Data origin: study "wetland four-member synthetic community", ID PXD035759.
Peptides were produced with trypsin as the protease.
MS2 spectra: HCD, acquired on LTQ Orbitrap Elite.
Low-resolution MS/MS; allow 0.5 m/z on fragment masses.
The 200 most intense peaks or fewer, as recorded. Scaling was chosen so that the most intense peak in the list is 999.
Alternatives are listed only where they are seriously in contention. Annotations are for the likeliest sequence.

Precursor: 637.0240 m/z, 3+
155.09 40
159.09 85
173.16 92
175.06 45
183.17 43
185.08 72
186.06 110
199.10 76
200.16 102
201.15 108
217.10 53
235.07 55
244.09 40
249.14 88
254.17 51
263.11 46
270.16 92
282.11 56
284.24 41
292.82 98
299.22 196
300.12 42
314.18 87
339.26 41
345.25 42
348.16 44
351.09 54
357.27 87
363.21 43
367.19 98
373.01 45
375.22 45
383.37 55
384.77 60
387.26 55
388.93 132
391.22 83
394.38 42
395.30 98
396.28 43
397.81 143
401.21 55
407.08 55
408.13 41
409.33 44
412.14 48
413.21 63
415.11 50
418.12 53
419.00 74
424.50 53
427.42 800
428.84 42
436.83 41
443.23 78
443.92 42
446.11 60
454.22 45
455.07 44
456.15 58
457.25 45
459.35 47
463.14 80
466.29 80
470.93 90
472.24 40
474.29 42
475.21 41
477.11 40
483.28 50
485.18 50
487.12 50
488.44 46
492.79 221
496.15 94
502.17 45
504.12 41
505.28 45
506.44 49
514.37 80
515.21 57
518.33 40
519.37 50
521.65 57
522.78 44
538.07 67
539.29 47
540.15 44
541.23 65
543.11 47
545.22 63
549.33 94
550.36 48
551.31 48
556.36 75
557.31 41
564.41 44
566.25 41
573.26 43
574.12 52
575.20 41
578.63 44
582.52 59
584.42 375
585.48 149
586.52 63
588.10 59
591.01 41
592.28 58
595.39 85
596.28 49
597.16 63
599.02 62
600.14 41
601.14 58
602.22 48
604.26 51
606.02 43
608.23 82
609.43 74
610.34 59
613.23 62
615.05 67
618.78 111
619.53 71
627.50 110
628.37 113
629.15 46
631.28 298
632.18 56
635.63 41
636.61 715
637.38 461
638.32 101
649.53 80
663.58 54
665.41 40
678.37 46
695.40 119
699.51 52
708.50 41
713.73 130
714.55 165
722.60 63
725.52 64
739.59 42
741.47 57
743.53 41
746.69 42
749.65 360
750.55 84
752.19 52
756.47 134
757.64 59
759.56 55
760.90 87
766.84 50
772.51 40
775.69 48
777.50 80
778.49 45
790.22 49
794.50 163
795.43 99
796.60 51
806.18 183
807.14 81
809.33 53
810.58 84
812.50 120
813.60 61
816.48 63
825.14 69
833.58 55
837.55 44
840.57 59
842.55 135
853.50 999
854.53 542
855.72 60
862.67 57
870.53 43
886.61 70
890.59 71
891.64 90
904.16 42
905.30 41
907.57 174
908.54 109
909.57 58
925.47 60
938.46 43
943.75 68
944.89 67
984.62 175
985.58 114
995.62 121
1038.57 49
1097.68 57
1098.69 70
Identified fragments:
y(5) 584.42
y(5)++ 292.82
y(6) 699.51
y(7) 756.47
y(8) 853.50
y(8)++ 427.42
y(9) 984.62
y(9)++ 492.79
y(10) 1097.68
y(10)++ 549.33
y(12)++ 649.53
y(14)++ 749.65
y(15)++ 806.18
b(2) 186.06
b(3) 299.22
b(8) 812.50
y(2)-H2O 200.16
y(2)-NH3 201.15
b(4)-NH3 395.30
b(5)-NH3 466.29
b(6)-NH3 595.39
b(7)-H2O 695.40
b(8)-H2O 794.50
b(9)-H2O 907.57
y(3)-NH3 or b(7)++ 357.27
precursor-H2O+++ 631.28
y(5) isotope 585.48
y(7) isotope 757.64
b(8) isotope 813.60
y(8) isotope 854.53
b(9)-H2O isotope 908.54
y(9) isotope 985.58
Possible sequences: {"QGIIAETVLMPGDPLRAK": 0.99}
Mass error: -0.1 ppm
Cleavages seen: 10 of 17
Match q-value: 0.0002
From protein: Purine nucleoside phosphorylase DeoD-type (deoD, B8I1N4)
Taxon: Ruminiclostridium cellulolyticum
Precursor neutral mass: 1908.050 Da
Order taken from the database: Q1-G2, A5-E6, T7-V8, P14-K18